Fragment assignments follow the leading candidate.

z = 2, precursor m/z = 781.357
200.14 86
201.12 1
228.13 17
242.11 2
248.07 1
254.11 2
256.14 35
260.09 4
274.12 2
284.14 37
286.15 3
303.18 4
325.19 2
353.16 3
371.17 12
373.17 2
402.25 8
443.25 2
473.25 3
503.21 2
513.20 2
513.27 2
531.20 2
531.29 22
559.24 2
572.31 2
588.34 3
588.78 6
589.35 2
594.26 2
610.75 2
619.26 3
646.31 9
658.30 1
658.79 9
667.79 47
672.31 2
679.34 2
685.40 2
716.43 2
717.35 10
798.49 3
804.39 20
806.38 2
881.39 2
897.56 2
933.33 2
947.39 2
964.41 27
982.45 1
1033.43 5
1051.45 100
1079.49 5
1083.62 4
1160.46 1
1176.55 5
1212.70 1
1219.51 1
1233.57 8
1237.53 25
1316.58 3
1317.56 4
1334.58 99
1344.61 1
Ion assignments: 303.18 -> y2 +QR, 402.25 -> y3 +V, 531.29 -> y4 +E, 646.31 -> y5 +D, 717.35 -> y6 +A, 804.39 -> y7 +S, 964.41 -> y8 +C(+57.02), 1051.45 -> y9 +S, 1237.53 -> y10 +W, 619.26 -> y10^2+, 1334.58 -> y11 +P, 667.79 -> y11^2+, 228.13 -> b2 +(+57.02)-GL, 325.19 -> b3 +P, 1160.46 -> b10, 286.15 -> y2-NH3, 947.39 -> y8-NH3, 1033.43 -> y9-H2O, 1219.51 -> y10-H2O, 610.75 -> y10-NH3^2+, 1316.58 -> y11-H2O, 1317.56 -> y11-NH3, 658.79 -> y11-H2O^2+, 200.14 -> a2, 248.07 -> int SC(+57.02), 256.14 -> int PW-CO, 274.12 -> int WS, 284.14 -> int PW, 353.16 -> int PWS-H2O, 371.17 -> int PWS, 531.20 -> int PWSC(+57.02)
Possible sequences: {"(+57.02)-GLPWSC(+57.02)SADEVQR": "fair, 70%"}
Observed mass: 1560.699 Da

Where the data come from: Sampled organism(s): Homo sapiens. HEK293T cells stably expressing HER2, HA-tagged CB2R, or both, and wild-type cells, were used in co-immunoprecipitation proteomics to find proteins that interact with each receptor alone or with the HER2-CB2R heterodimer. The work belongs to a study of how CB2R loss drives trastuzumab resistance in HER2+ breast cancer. The proteins had been digested by trypsin. These are HCD spectra acquired on Q Exactive.